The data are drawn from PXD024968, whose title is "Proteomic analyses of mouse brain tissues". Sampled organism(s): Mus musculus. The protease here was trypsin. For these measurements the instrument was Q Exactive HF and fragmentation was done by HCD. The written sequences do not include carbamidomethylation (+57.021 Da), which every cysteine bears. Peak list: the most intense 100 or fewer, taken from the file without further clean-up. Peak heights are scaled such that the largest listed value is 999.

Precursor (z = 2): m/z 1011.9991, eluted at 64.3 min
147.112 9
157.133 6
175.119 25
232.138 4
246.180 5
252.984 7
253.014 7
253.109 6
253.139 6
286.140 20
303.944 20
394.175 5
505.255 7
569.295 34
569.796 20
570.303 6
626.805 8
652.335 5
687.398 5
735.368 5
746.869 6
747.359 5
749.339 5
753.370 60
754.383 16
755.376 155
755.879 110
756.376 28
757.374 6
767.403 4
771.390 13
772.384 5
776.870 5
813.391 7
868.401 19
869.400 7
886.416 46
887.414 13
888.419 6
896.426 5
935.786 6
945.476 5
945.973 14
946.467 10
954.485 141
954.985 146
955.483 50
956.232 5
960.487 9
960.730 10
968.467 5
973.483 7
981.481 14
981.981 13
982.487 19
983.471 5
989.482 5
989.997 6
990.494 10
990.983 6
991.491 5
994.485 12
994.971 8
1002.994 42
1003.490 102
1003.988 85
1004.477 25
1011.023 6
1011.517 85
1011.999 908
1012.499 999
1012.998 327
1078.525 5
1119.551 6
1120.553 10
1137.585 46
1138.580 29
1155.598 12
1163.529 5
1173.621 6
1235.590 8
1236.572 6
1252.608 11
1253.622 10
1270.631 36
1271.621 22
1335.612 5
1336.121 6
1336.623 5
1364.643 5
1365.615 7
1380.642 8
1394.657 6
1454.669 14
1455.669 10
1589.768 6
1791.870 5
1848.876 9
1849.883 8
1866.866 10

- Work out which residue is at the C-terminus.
  R = arginine.

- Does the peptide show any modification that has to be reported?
  Negative.

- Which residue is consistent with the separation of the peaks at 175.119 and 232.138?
  Peak-to-peak difference 57.019; matches glycine (G), residue mass 57.021.

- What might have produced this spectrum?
  1) DGIIDKEDLRDTFAAMGR (prob. 0.99)

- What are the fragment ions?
  175.119,y1
232.138,y2
505.255,y5
753.370,y7
868.401,y8
1137.585,y10
569.295,y10²⁺
1252.608,y11
626.805,y11²⁺
755.376,y13²⁺
954.485,y17²⁺
286.140,b3
771.390,b7
886.416,b8
1155.598,b10
1270.631,b11
1589.768,b14
1791.870,b16
896.426,b16²⁺
1848.876,b17
735.368,y7-H2O
1120.553,y10-NH3
1235.590,y11-NH3
746.869,y13-NH3²⁺
945.476,y17-H2O²⁺
945.973,y17-NH3²⁺
981.481,b9-H2O
1002.994,prec-H2O²⁺
1003.490,prec-NH3²⁺
1011.999,prec²⁺
569.796,y10²⁺ isotope
570.303,y10²⁺ 2nd isotope
755.879,y13²⁺ isotope
756.376,y13²⁺ 2nd isotope
869.400,y8 isotope
887.414,b8 isotope
888.419,b8 2nd isotope
946.467,y17-NH3²⁺ isotope
954.985,y17²⁺ isotope
955.483,y17²⁺ 2nd isotope
1003.988,prec-NH3²⁺ isotope
1012.499,prec²⁺ isotope
1012.998,prec²⁺ 2nd isotope
1138.580,y10 isotope
1253.622,y11 isotope
1849.883,b17 isotope